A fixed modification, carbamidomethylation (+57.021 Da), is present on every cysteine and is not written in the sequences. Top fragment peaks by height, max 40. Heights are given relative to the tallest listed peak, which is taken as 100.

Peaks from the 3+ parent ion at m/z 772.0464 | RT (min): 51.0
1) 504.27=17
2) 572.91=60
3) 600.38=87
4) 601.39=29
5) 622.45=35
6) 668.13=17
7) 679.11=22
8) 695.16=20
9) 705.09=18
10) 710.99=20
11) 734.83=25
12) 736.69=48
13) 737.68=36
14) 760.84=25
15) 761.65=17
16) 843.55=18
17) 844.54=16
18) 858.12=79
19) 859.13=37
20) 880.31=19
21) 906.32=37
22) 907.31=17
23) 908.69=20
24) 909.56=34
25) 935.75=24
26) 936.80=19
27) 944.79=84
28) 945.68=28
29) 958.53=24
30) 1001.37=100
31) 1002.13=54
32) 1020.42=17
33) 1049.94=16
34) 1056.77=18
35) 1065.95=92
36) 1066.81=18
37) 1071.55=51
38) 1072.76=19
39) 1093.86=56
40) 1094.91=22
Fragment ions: [(504.27, "b4"), (572.91, "b9++"), (600.38, "y6"), (601.39, "y6 iso1"), (622.45, "b10++"), (679.11, "b11++"), (710.99, "y13-H2O++"), (736.69, "b12++"), (843.55, "y8"), (858.12, "b14++"), (906.32, "y16++ or b15++"), (958.53, "y9"), (1071.55, "y10"), (1093.86, "y19++")]
Call: KFLDWEGMHVLDQDPSAAVR
Confidence: highly likely, 90%
PTMs: none | Chemical formula: C103H156N28O31S | Monoisotopic mass: 2313.1212 Da | Backbone bonds with an ion: 7 of 19 | Precursor neutral mass: 2313.117 Da

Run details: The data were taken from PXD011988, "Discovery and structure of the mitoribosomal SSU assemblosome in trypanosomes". The sample was obtained from Trypanosoma brucei brucei TREU927. Experimental condition: strain: TREU927; material: affinity-purified mitoribosomal small subunit assembly intermediate. The enzyme used for digestion was trypsin. The spectra were recorded on LTQ Orbitrap Elite. Low-resolution MS/MS; allow 0.5 m/z on fragment masses.